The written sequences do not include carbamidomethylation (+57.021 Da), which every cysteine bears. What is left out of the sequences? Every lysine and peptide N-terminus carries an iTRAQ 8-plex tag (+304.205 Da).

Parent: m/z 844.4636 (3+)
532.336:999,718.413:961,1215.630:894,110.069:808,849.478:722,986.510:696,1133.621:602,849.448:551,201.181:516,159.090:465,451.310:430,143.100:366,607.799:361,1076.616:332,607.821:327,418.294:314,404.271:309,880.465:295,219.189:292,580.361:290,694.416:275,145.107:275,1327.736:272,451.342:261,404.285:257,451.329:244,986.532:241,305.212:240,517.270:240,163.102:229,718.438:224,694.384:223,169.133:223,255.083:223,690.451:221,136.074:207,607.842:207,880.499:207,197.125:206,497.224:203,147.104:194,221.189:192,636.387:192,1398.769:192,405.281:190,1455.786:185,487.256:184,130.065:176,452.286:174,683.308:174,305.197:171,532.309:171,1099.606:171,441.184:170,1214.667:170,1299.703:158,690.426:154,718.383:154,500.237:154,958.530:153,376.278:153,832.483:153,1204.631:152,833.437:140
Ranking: {"VQWMHIDLAGPVWNEK": "secure, 99%"}
Modifications: only the fixed ones
Molecular formula: C103[13C]14H179N29[15N]2O29S
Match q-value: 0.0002
Measured neutral mass: 2530.369 Da
Assigned peaks: 110.069 is Imm-H, 159.090 is Imm-W, 305.212 is intact tag, 404.285 is b1, 451.310 is y1, 532.336 is b2, 580.361 is y2, 607.821 is b7^2, 690.426 is a3, 694.416 is y3, 718.413 is b3, 833.437 is y12-NH3^2, 849.448 is b4, 880.499 is y4, 958.530 is a5, 986.510 is b5, 1076.616 is y6, 1099.606 is b6, 1133.621 is y7, 1327.736 is b8, 1398.769 is b9, 1455.786 is b10

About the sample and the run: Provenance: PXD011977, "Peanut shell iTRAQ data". Source organism: Arachis hypogaea. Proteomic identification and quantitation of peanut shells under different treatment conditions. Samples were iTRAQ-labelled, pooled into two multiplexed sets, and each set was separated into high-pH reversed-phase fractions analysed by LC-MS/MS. The peptides come from proteins digested with trypsin. Recorded on TripleTOF 5600.